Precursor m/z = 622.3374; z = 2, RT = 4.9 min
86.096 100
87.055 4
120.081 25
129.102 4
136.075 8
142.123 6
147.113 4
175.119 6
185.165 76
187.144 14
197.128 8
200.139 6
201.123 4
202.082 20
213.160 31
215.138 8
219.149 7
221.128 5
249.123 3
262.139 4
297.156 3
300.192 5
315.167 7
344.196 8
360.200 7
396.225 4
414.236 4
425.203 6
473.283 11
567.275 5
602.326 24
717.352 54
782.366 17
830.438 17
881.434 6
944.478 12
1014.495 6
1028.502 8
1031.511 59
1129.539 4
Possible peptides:
#1 VLSNIDELNAR (confident)
PTMs: none
Formula: C52H90N16O19
Theoretical neutral mass: 1242.6568 Da
Mass error: +2.8 ppm
Bond coverage: 8 of 10
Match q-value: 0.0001
From protein: Serine/threonine-protein kinase CtkA (ctkA, Q9ZKJ5)
Position in protein: 196-206
Neutral mass: 1242.660 Da
Fragment annotation: imm(L/I) (86.096) | a_2 (185.165) | y_9 (1031.511) | y_6 (717.352) | b_2 (213.160) | y_5 (602.326) | int SN (202.082) | y_7 (830.438) | y_8 (944.478) | y_4 (473.283) | int LSN (315.167) | y_3 (360.200) | y_9-NH3 (1014.495) | y_1 (175.119) | b_3 (300.192) | imm(N) (87.055) | int LS (201.123) | b_4 (414.236) | b_4-H2O (396.225) | int LSN-H2O (297.156)

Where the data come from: Conditions of this sample: organism: Helicobacter pylori. Digestion was done with trypsin.